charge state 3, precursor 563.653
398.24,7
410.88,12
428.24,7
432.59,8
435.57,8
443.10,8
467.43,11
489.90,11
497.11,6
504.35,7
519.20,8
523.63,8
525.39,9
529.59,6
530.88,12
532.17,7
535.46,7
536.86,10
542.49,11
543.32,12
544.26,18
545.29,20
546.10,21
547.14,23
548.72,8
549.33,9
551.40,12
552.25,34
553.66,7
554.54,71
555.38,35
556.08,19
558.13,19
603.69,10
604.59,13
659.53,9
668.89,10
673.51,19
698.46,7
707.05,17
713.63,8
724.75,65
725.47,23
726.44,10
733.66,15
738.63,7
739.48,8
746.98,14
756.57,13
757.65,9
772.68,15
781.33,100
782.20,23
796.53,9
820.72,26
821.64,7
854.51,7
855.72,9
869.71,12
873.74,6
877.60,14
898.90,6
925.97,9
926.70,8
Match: KLIESGQISEETVKK, 98%
Mods: none
Molecular formula: C73H129N19O26
Theoretical neutral mass: 1687.9356 Da
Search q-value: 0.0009
Precursor neutral mass: 1687.937 Da
Stretches of unproven order: I3-E4, S5-Q7, E11-K15
Peak annotations: 410.88: y7++, 435.57: b8++, 467.43: y8++ or b4-NH3+, 554.54: b5-NH3+, 555.38: b5-NH3+ M+1, 558.13: precursor-H2O+++, 603.69: y11++, 604.59: y5+, 724.75: y13++, 733.66: y6+, 738.63: b7-H2O+, 756.57: b7+, 781.33: y14++, 820.72: y7+, 821.64: y7+ M+1, 869.71: b8+

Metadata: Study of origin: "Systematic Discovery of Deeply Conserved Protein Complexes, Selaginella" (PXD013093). Sample: Selaginella moellendorffii. Conditions of this sample: run type: fraction series; material: green tissue; extract: native protein extract, size exclusion chromatography; fraction: SEC fraction 03. Protein digestion was performed with trypsin. Acquisition was done on Orbitrap Fusion Lumos. Fragment tolerance: 0.5 m/z.